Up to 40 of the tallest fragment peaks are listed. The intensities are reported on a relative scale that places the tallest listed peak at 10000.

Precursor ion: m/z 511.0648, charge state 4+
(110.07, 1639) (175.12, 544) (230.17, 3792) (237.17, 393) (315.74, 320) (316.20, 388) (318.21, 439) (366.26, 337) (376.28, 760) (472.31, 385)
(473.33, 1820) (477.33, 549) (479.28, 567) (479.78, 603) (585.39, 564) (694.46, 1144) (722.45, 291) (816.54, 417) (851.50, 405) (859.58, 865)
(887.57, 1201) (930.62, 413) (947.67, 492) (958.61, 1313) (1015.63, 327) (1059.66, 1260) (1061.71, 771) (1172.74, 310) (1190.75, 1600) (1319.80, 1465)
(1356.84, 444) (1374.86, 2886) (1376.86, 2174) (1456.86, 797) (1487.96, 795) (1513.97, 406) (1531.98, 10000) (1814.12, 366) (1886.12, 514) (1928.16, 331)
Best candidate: LNK(+229.16)HEENLK(+229.16)TK(+229.16)
Estimated probability: 0.99
Elemental formula: C82[13C]12H160N21[15N]3O25 | Monoisotopic mass: 2040.2300 Da | Bonds covered: 9 of 10 | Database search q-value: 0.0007 | Protein: Large ribosomal subunit protein uL29 (RPL35, P42766) | Taxon: Homo sapiens | Neutral mass: 2040.230 Da | Stretches of unproven order: L8-K9
Matched peaks:
ion	m/z
y1	376.28
y2	477.33
y4	947.67
y5	1061.71
y6	1190.75
y7	1319.80
y8	1456.86
y9	1814.12
y10	1928.16
b3	585.39
b4	722.45
b5	851.50
y6-H2O	1172.74
a4	694.46
Imm-H	110.07
intact tag	230.17

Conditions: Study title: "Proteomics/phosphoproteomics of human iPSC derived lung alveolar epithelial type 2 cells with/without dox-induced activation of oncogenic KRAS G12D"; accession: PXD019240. Sample organism: Homo sapiens. Conditions of this sample: strain: iPSC line with NKX2-1 GFP and SFTPC tdTomato reporters; material: iPSC-derived alveolar epithelial type 2 cells; genotype: doxycycline-inducible KRAS G12D in AAVS1; extract: whole proteome; tmt mix: doxycycline vs vehicle. Digestion of the proteins employed trypsin. Run on Q Exactive HF-X. The peak lists were processed by MaxQuant, which moves fragments of known charge to their 1+ m/z.